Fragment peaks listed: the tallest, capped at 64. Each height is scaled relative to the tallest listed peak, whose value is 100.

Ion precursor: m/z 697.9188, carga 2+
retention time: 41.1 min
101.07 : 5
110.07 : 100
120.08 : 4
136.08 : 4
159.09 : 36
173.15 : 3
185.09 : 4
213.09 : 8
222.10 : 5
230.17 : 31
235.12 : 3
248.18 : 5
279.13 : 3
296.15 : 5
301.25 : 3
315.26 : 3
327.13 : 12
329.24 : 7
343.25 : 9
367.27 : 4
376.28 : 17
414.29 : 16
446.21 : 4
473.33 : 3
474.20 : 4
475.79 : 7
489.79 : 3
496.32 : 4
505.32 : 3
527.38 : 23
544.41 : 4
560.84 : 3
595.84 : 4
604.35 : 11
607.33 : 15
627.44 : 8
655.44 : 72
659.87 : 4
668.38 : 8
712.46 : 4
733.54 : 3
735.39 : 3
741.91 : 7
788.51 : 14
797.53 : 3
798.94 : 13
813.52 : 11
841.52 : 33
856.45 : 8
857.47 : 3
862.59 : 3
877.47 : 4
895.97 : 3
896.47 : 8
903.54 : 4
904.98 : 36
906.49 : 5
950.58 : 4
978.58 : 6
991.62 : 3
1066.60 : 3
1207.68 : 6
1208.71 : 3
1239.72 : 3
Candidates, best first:
1. (tmt)-VYN(deam)GILEK(tmt) (leaning, 65%)
2. none of these (doubtful, 35%)
What each peak is:
m/z 376.28: y1+
m/z 505.32: y2+
m/z 788.51: y5+
m/z 903.54: y6+
m/z 1066.60: y7+
m/z 329.24: b1+
m/z 607.33: b3+
m/z 301.25: a1+
m/z 136.08: immonium Y
m/z 230.17: cleaved tag

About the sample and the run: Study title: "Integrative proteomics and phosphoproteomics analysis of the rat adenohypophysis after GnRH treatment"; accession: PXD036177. Material from Rattus norvegicus was analysed. The study asks how gonadotropin-releasing hormone (GnRH) stimulation changes protein abundance and protein phosphorylation in the rat adenohypophysis, in relation to FSH synthesis and secretion. Male rats received a GnRH analog (gonadorelin) or served as negative controls, three pooled replicates per group. Samples were TMT-labelled, combined, fractionated by high-pH HPLC and analysed for the proteome and an IMAC-enriched phosphoproteome. Conditions of this sample: material: adenohypophysis; multiplexed conditions: negative control and GnRH (gonadorelin) treated. Proteins were cut into peptides with trypsin. Acquisition details: instrument Q Exactive HF, fragmentation HCD.